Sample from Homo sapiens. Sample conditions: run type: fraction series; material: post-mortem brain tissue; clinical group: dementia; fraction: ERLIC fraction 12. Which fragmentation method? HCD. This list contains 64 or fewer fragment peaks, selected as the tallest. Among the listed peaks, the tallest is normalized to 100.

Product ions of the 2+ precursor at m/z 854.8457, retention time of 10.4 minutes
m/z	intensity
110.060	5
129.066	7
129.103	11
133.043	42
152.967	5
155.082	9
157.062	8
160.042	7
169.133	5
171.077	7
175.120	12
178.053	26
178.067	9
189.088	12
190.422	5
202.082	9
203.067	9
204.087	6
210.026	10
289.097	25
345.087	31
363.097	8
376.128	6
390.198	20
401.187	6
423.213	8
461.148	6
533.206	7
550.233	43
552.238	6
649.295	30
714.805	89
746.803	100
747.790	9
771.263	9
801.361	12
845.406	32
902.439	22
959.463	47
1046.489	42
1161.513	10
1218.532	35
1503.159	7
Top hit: DSC[+57.0215]QGDSGGPVVC[+57.0215]NGSL [0.99]
Backbone bonds with an ion: 11 of 16 | Protein: Kallikrein-5 (KLK5, Q9Y337) | Location: 239-255 | Species: Homo sapiens | Observed mass: 1707.677 Da | Order taken from the database: D1-S2, P10-V11, N14-L17
Assignments:
110.060	5	n/a
129.066	7	n/a
129.103	11	n/a
133.043	42	C(cam) immonium
152.967	5	n/a
155.082	9	internal-GP
157.062	8	n/a
160.042	7	n/a
169.133	5	n/a
171.077	7	n/a
175.120	12	n/a
178.053	26	n/a
178.067	9	n/a
189.088	12	n/a
190.422	5	n/a
202.082	9	internal-SGG
203.067	9	b2
204.087	6	n/a
210.026	10	n/a
289.097	25	internal-C[+57.0215]Q
345.087	31	b3-H2O
363.097	8	b3
376.128	6	internal-SC[+57.0215]Q
390.198	20	y4
401.187	6	n/a
423.213	8	n/a
461.148	6	n/a
533.206	7	y5-NH3
550.233	43	y5
552.238	6	n/a
649.295	30	y6
714.805	89	n/a
746.803	100	n/a
747.790	9	n/a
771.263	9	n/a
801.361	12	n/a
845.406	32	y8
902.439	22	y9
959.463	47	y10
1046.489	42	y11
1161.513	10	y12
1218.532	35	y13
1503.159	7	n/a